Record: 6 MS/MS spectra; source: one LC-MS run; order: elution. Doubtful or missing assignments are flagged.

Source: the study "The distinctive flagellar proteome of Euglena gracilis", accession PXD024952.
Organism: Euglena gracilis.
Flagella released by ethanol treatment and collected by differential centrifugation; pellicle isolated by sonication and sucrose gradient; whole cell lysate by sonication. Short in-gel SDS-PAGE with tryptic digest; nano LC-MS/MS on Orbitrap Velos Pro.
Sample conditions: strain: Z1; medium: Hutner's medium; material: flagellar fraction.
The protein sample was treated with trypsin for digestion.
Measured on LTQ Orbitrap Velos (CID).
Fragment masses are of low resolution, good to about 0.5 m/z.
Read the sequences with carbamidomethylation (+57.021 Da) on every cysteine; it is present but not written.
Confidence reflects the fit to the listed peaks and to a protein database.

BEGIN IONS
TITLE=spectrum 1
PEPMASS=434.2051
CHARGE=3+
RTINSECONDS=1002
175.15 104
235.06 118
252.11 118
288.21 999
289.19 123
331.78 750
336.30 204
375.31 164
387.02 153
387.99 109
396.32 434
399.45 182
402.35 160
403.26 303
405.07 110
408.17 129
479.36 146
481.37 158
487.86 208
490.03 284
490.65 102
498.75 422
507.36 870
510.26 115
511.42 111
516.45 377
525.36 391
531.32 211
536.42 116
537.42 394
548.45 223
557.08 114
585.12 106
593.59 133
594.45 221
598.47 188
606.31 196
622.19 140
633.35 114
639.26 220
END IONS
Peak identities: 175.15 -> y(1) +R | 288.21 -> y(2) +L | 403.26 -> y(3) +D | 531.32 -> y(4) +K | 331.78 -> y(5)²⁺ +M | 396.32 -> y(6)²⁺ +E | 525.36 -> y(8)²⁺ +EE | 252.11 -> b(2) +NH | 510.26 -> b(4) +EE | 639.26 -> b(5) +E | 507.36 -> b(8)²⁺ +MKD | 235.06 -> b(2)-NH3
Top hit: NHEEEMKDLR (prob. 98%)
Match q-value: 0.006
Measured neutral mass: 1299.593 Da
Order not shown by the fragments: N1-H2

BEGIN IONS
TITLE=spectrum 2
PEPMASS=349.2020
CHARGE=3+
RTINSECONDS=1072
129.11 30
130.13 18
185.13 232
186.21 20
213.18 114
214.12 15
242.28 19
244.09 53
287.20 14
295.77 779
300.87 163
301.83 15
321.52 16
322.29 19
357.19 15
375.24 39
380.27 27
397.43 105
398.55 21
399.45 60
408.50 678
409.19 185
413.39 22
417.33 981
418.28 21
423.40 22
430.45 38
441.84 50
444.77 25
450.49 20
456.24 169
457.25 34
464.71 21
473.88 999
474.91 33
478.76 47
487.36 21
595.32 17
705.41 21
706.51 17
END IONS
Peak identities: 375.24 -> y(3) +LDK | 295.77 -> y(5)²⁺ +SK | 705.41 -> y(6) +D | 417.33 -> y(7)²⁺ +Q | 473.88 -> y(8)²⁺ +L | 213.18 -> b(2) +VL | 456.24 -> b(4) +QD | 450.49 -> b(8)²⁺ | 129.11 -> y(1)-H2O | 408.50 -> y(7)-H2O²⁺ | 185.13 -> a(2) | 457.25 -> b(4) iso1
Top hit: VLQDSKLDK (prob. 95%)
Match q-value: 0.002
Measured neutral mass: 1044.584 Da
Order not shown by the fragments: S5-K6, L7-D8

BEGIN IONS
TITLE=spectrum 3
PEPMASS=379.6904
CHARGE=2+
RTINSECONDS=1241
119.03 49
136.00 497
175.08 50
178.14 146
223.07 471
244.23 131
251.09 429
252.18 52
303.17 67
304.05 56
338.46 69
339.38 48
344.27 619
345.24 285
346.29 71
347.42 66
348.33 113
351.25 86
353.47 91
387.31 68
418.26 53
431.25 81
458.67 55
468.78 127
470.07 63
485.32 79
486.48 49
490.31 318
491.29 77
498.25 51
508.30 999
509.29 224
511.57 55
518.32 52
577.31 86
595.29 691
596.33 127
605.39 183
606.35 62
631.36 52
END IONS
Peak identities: none
Top hit: none found
Measured neutral mass: 757.366 Da

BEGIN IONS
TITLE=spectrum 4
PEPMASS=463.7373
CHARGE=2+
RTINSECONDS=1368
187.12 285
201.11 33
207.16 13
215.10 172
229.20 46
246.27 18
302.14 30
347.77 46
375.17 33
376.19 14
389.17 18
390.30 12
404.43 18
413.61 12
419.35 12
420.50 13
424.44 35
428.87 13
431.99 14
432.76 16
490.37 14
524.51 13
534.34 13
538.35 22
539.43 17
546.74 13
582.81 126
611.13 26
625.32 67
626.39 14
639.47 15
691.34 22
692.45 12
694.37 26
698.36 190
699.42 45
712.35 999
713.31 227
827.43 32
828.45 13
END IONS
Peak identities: 375.17 -> y(3) +AER | 625.32 -> y(5) +YS | 712.35 -> y(6) +S | 215.10 -> b(2) +TI | 302.14 -> b(3) +S | 694.37 -> y(6)-H2O | 347.77 -> y(6)-H2O²⁺ | 187.12 -> a(2) | 626.39 -> y(5) iso1 | 713.31 -> y(6) iso1
Top hit: TISYSAER (prob. 55%) / another sequence or form (prob. 45%)
Measured neutral mass: 925.460 Da

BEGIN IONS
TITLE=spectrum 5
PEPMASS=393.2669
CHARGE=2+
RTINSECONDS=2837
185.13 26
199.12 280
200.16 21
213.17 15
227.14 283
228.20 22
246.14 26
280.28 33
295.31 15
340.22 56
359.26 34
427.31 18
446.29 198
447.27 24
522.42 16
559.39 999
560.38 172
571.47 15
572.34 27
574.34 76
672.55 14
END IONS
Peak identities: 446.29 -> y(4) | 559.39 -> y(5) +L | 280.28 -> y(5)²⁺ | 227.14 -> b(2) +IL | 340.22 -> b(3) +L | 199.12 -> a(2) | 447.27 -> y(4) iso1 | 560.38 -> y(5) iso1
Top hit: ILLNGKK (prob. 65%) / another sequence or form (prob. 35%)
Measured neutral mass: 784.519 Da

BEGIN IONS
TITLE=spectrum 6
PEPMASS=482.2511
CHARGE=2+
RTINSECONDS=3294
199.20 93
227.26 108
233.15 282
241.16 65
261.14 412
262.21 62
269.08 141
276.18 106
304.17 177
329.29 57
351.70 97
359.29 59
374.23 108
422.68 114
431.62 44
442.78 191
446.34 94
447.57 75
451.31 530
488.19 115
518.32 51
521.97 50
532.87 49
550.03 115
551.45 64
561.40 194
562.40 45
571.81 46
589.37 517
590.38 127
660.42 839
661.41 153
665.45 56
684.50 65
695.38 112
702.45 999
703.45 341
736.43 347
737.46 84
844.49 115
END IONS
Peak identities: none
Top hit: no reliable match
Measured neutral mass: 962.488 Da